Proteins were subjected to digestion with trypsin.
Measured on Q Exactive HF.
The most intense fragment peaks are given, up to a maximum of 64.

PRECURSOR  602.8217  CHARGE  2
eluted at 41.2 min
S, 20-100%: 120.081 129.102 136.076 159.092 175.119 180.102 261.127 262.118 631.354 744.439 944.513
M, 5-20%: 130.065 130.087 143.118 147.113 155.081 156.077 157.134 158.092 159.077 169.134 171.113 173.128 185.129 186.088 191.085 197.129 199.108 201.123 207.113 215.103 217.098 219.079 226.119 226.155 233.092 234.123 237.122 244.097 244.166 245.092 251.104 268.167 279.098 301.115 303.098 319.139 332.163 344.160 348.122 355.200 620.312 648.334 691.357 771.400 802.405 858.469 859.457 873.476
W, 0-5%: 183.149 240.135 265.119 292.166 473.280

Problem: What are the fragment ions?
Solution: y1 +R (175.12), y4 +NAI (473.28), y6 +GT (631.35), y7 +L (744.44), y8 +E (873.48), y9 +A (944.51), b2 +LM(ox) (261.13), b3 +A (332.16), y1-NH3 (158.09), b2-CH4SO (197.13), b3-CH4SO (268.17), int(M(ox)AE) (348.12)

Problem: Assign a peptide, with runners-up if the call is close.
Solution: LM(ox)AELGTNAIR (confident)